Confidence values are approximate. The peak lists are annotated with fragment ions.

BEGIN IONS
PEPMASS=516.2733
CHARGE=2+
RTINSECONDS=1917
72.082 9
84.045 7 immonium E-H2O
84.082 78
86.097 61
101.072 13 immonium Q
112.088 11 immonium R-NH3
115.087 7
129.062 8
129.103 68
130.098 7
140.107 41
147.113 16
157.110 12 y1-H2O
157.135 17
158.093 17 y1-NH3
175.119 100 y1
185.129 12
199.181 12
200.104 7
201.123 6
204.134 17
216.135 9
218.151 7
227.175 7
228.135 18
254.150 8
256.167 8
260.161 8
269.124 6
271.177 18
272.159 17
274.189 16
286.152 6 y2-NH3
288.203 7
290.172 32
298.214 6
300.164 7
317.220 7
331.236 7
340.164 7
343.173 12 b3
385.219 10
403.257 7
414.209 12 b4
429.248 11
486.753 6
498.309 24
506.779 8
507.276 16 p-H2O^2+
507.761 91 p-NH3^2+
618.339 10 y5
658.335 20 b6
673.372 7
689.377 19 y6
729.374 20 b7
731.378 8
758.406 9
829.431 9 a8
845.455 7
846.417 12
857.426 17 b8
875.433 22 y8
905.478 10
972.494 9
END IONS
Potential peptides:
- RGEAPFAQR - 0.99
Modified residues: none
Chemical formula: C44H70N16O13
Error: +1.2 ppm
Explained intensity: 37%
Bonds covered: 6 of 8
Source protein: Cytochrome c oxidase assembly factor 3 homolog, mitochondrial (COA3, Q9Y2R0)
Location: 14-22
Protein's organism: Homo sapiens
Observed mass: 1030.532 Da

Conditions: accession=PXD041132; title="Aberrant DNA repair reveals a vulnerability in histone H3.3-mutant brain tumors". Species sampled: Homo sapiens. The study asks how pediatric glioma histone H3.3 mutations (K27M, G34R, G34V) affect histone modifications alongside aberrant DNA repair. U2OS cells expressing SNAP-tagged wild-type or mutant H3.3 were extracted, and histone bands were profiled for post-translational modifications by label-free LC-MS/MS, with solvent blanks included. The protease used was trypsin. Recorded with HCD fragmentation (instrument: Q Exactive HF).